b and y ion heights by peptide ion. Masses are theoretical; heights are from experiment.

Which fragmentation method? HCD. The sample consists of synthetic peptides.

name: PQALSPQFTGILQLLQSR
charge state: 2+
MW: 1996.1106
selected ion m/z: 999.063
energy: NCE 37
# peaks
* 175.119 -> 8 [y1]
* 226.119 -> 94 [b2]
* 262.151 -> 5 [y2]
* 297.156 -> 94 [b3]
* 390.210 -> 7 [y3]
* 410.240 -> 13 [b4]
* 497.272 -> 10 [b5]
* 503.294 -> 8 [y4]
* 616.378 -> 10 [y5]
* 744.436 -> 9 [y6]
* 857.520 -> 13 [y7]
* 970.604 -> 6 [y8]
* 1027.626 -> 22 [y9]
* 1128.674 -> 23 [y10]
* 1275.742 -> 22 [y11]
* 1403.801 -> 6 [y12]
* 1500.853 -> 100 [y13]
* 1587.885 -> 40 [y14]
* 1700.969 -> 10 [y15]
* 1772.006 -> 10 [y16]

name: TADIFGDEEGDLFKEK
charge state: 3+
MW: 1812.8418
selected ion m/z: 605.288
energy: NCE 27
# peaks
* 147.113 -> 5 [y1]
* 173.092 -> 32 [b2]
* 276.155 -> 3 [y2]
* 288.119 -> 35 [b3]
* 401.203 -> 6 [b4]
* 404.250 -> 4 [y3]
* 483.251 -> 2 [y8++]
* 547.772 -> 3 [y9++]
* 548.271 -> 3 [b5]
* 551.319 -> 5 [y4]
* 633.796 -> 28 [y11++]
* 664.403 -> 4 [y5]
* 707.330 -> 89 [y12++]
* 763.872 -> 23 [y13++]
* 779.430 -> 2 [y6]
* 821.386 -> 100 [y14++]
* 836.451 -> 10 [y7]
* 856.904 -> 17 [y15++]
* 965.494 -> 5 [y8]
* 1094.536 -> 3 [y9]
* 1209.563 -> 2 [y10]
* 1266.585 -> 7 [y11]
* 1413.653 -> 2 [y12]

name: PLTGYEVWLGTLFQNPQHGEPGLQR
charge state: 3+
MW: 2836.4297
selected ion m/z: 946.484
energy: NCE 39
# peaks
* 175.119 -> 25 [y1]
* 211.144 -> 48 [b2]
* 303.178 -> 7 [y2]
* 312.192 -> 23 [b3]
* 369.213 -> 16 [b4]
* 416.262 -> 2 [y3]
* 447.233 -> 12 [y8++]
* 473.283 -> 3 [y4]
* 532.277 -> 8 [b5]
* 559.789 -> 7 [y10++]
* 570.336 -> 100 [y5]
* 616.810 -> 2 [y11++]
* 661.319 -> 19 [b6]
* 699.378 -> 7 [y6]
* 754.374 -> 2 [y13++]
* 756.400 -> 44 [y7]
* 760.388 -> 10 [b7]
* 861.440 -> 1 [y15++]
* 889.950 -> 2 [y16++]
* 893.459 -> 29 [y8]
* 946.467 -> 8 [b8]
* 946.492 -> 8 [y17++]
* 1021.517 -> 6 [y9]
* 1059.551 -> 3 [b9]
* 1118.570 -> 49 [y10]
* 1232.613 -> 17 [y11]
* 1360.672 -> 9 [y12]
* 1507.740 -> 9 [y13]
* 1620.824 -> 4 [y14]
* 1721.872 -> 1 [y15]
* 1778.893 -> 6 [y16]
* 1891.977 -> 2 [y17]